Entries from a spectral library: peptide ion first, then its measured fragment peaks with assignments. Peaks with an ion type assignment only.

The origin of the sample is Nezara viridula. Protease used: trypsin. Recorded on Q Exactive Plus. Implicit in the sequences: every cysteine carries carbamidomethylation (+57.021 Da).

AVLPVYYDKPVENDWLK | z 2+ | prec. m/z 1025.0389
mz 143.117 intens 16 = a2
mz 147.112 intens 10 = y1
mz 159.091 intens 7 = imm(W)
mz 169.133 intens 18 = int. PV-CO
mz 171.112 intens 43 = b2
mz 197.128 intens 18 = int. PV
mz 260.197 intens 11 = y2
mz 284.196 intens 13 = b3
mz 310.212 intens 2 = int. VLP
mz 353.252 intens 2 = a4
mz 360.190 intens 16 = int. PVY
mz 381.247 intens 7 = b4
mz 442.161 intens 3 = int. YYD
mz 446.274 intens 13 = y3
mz 480.317 intens 5 = b5
mz 523.253 intens 7 = int. PVYY
mz 555.240 intens 2 = int. PVEND
mz 561.298 intens 3 = y4
mz 638.280 intens 17 = int. PVYYD
mz 643.379 intens 7 = b6
mz 675.342 intens 7 = y5
mz 766.372 intens 11 = int. PVYYDK
mz 785.381 intens 14 = y12²⁺
mz 804.387 intens 3 = y6
mz 874.427 intens 2 = y14-H2O²⁺
mz 883.441 intens 72 = y14²⁺
mz 883.942 intens 100 = y14²⁺ 13C
mz 939.985 intens 18 = y15²⁺
mz 940.481 intens 25 = y15²⁺ 13C
mz 1000.506 intens 44 = y8
mz 1128.600 intens 21 = y9
mz 1243.632 intens 17 = y10
mz 1406.692 intens 21 = y11
mz 1569.761 intens 21 = y12
mz 1603.798 intens 8 = b14
mz 1668.816 intens 6 = y13
mz 1765.876 intens 36 = y14
Confidence: confident

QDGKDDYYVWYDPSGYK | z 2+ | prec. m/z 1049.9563
mz 147.112 intens 2 = y1
mz 159.091 intens 2 = imm(W)
mz 186.123 intens 6 = int. GK
mz 244.091 intens 2 = b2
mz 310.176 intens 5 = y2
mz 367.196 intens 6 = y3
mz 394.124 intens 2 = int. DDY
mz 405.174 intens 5 = int. PSGY
mz 411.197 intens 4 = b4-H2O
mz 454.230 intens 6 = y4
mz 526.225 intens 2 = b5-H2O
mz 527.209 intens 10 = b5-NH3
mz 533.270 intens 6 = y5-H2O
mz 551.282 intens 100 = y5
mz 557.186 intens 2 = int. DDYY
mz 641.249 intens 7 = b6-H2O
mz 642.237 intens 12 = b6-NH3
mz 659.263 intens 2 = b6
mz 666.306 intens 20 = y6
mz 804.321 intens 2 = b7-H2O
mz 805.306 intens 8 = b7-NH3
mz 822.326 intens 4 = b7
mz 829.371 intens 20 = y7
mz 928.408 intens 5 = y15²⁺
mz 967.378 intens 4 = b8-H2O
mz 985.391 intens 5 = b8
mz 1015.451 intens 43 = y8
mz 1040.954 intens 14 = p-H2O²⁺
mz 1041.446 intens 47 = p-NH3²⁺
mz 1066.445 intens 7 = b9-H2O
mz 1067.430 intens 10 = b9-NH3
mz 1084.460 intens 8 = b9
mz 1114.519 intens 17 = y9
mz 1252.530 intens 4 = b10-H2O
mz 1270.545 intens 2 = b10
mz 1277.585 intens 15 = y10
mz 1440.636 intens 7 = y11
mz 1530.629 intens 7 = b12-H2O
mz 1531.605 intens 16 = b12-NH3
mz 1548.625 intens 6 = b12
mz 1555.682 intens 6 = y12
mz 1556.676 intens 6 = y12 13C
mz 1670.698 intens 7 = y13
mz 1671.690 intens 9 = y13 13C
Confidence: confident

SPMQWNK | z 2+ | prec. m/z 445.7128
mz 70.066 intens 73 = imm(P)
mz 84.045 intens 10 = imm(Q-NH3)
mz 84.081 intens 20 = imm(K-NH3)
mz 101.071 intens 5 = imm(Q)
mz 104.053 intens 36 = imm(M)
mz 129.102 intens 55 = y1-H2O
mz 130.086 intens 16 = y1-NH3
mz 147.113 intens 37 = y1
mz 157.097 intens 69 = a2
mz 185.092 intens 35 = b2
mz 261.156 intens 18 = y2
mz 298.120 intens 10 = b3-H2O
mz 353.670 intens 6 = y5²⁺
mz 357.158 intens 11 = int. PMQ
mz 393.685 intens 7 = y6-NH3²⁺
mz 402.197 intens 100 = y6²⁺
mz 557.285 intens 9 = y4-H2O
mz 558.268 intens 16 = y4-NH3
mz 575.292 intens 24 = y4
mz 706.333 intens 41 = y5
mz 803.382 intens 6 = y6
Confidence: confident

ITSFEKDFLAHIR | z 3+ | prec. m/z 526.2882
mz 110.071 intens 22 = imm(H)
mz 120.081 intens 88 = imm(F)
mz 161.092 intens 11 = int. TS-CO
mz 175.118 intens 44 = y1
mz 187.144 intens 83 = a2
mz 189.087 intens 11 = int. TS
mz 197.128 intens 17 = b2-H2O
mz 207.112 intens 44 = int. SF-CO
mz 213.134 intens 11 = y3²⁺
mz 215.138 intens 47 = b2
mz 233.163 intens 21 = int. FL-CO
mz 235.107 intens 27 = int. SF
mz 261.159 intens 14 = int. FL
mz 288.201 intens 22 = y2
mz 425.261 intens 49 = y3
mz 454.910 intens 14 = y11³⁺
mz 496.298 intens 89 = y4
mz 500.288 intens 34 = y8²⁺
mz 555.804 intens 19 = y9-H2O²⁺
mz 564.810 intens 23 = y9²⁺
mz 609.382 intens 36 = y5
mz 638.343 intens 34 = y10²⁺
mz 681.860 intens 92 = y11²⁺
mz 732.384 intens 100 = y12²⁺
mz 756.450 intens 48 = y6
mz 871.475 intens 83 = y7
mz 999.573 intens 42 = y8
mz 1128.609 intens 26 = y9
Confidence: confident

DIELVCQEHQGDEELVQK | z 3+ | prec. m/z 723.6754
mz 201.123 intens 100 = a2
mz 215.139 intens 7 = int. IE-CO
mz 225.123 intens 2 = int. IE-H2O
mz 229.118 intens 30 = b2
mz 243.133 intens 7 = int. IE
mz 257.161 intens 7 = y2-H2O
mz 258.144 intens 9 = y2-NH3
mz 275.171 intens 11 = y2
mz 289.096 intens 3 = int. CQ
mz 358.160 intens 29 = b3
mz 374.239 intens 6 = y3
mz 418.142 intens 2 = int. CQE
mz 471.245 intens 10 = b4
mz 487.321 intens 5 = y4
mz 591.794 intens 3 = y10²⁺
mz 616.368 intens 2 = y5
mz 711.333 intens 2 = y12-H2O²⁺
mz 711.835 intens 4 = y12-NH3²⁺
mz 720.342 intens 4 = y12²⁺
mz 745.411 intens 4 = y6
mz 791.351 intens 3 = y13-H2O²⁺
mz 791.845 intens 9 = y13-NH3²⁺
mz 800.356 intens 32 = y13²⁺
mz 849.890 intens 29 = y14²⁺
mz 897.920 intens 2 = y15-NH3²⁺
mz 906.431 intens 18 = y15²⁺
mz 917.458 intens 9 = y8
mz 961.950 intens 10 = y16-H2O²⁺
mz 970.953 intens 25 = y16²⁺
mz 1028.489 intens 2 = y9-NH3
mz 1045.510 intens 4 = y9
mz 1182.579 intens 6 = y10
mz 1311.610 intens 2 = y11
mz 1424.621 intens 3 = b12
Confidence: confident

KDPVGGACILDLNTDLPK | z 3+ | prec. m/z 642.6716
mz 133.043 intens 19 = imm(C(cam))
mz 147.113 intens 13 = y1
mz 201.123 intens 13 = int. LD-CO
mz 216.097 intens 8 = int. NT
mz 226.154 intens 9 = y2-H2O
mz 229.118 intens 10 = int. LD
mz 244.129 intens 13 = b2
mz 244.165 intens 58 = y2
mz 313.167 intens 8 = b7²⁺
mz 331.124 intens 8 = int. NTD
mz 357.249 intens 15 = y3
mz 393.182 intens 11 = b8²⁺
mz 440.249 intens 16 = b4
mz 444.206 intens 9 = int. DLNT
mz 449.725 intens 3 = b9²⁺
mz 472.274 intens 8 = y4
mz 497.274 intens 3 = b5
mz 554.295 intens 11 = b6
mz 573.325 intens 18 = y5
mz 607.317 intens 6 = b7-H2O
mz 625.329 intens 33 = b7
mz 670.339 intens 8 = y6-NH3
mz 687.369 intens 46 = y6
mz 735.367 intens 3 = y14-NH3²⁺
mz 785.358 intens 76 = b8
mz 800.451 intens 36 = y7
mz 897.469 intens 8 = y8-H2O
mz 898.445 intens 78 = b9
mz 915.475 intens 100 = y8
mz 1010.547 intens 4 = y9-H2O
mz 1011.534 intens 16 = b10
mz 1028.560 intens 48 = y9
mz 1126.554 intens 18 = b11
mz 1141.638 intens 7 = y10
Confidence: confident